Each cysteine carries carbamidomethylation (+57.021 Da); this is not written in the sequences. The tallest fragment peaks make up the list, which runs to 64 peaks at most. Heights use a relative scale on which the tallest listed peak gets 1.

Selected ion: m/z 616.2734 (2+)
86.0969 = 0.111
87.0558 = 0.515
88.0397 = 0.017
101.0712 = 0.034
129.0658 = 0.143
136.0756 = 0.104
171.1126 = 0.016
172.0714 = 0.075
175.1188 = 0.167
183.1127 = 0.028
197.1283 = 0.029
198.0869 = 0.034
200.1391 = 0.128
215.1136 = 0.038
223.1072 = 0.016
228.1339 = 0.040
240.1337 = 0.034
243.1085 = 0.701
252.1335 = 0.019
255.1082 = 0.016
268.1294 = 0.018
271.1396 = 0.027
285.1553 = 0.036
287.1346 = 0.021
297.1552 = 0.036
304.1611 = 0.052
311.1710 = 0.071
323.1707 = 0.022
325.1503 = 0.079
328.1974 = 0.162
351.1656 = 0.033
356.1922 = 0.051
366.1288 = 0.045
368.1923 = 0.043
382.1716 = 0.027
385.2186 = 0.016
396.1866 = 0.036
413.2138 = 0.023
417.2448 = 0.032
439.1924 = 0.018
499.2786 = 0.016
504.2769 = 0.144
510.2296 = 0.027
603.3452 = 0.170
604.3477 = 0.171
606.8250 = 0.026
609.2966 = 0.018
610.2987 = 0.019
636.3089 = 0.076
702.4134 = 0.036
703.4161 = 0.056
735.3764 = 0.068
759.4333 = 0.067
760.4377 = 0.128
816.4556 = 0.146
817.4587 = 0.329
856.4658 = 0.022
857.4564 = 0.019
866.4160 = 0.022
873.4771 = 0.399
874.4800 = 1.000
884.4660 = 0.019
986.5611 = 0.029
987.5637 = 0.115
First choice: SDYMVGSYGPR, outside chance, 30%
Fragment annotation: 175.1188: y1; 636.3089: y6; 735.3764: y7; 368.1923: y7(2+); 866.4160: y8; 366.1288: b3; 88.0397: Imm-D; 136.0756: Imm-Y

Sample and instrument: Sample organism: Dicentrarchus labrax. Sample details: material: liver; time: 85 days of feeding. Digestion enzyme: trypsin. Measurements were performed with Q Exactive as the instrument.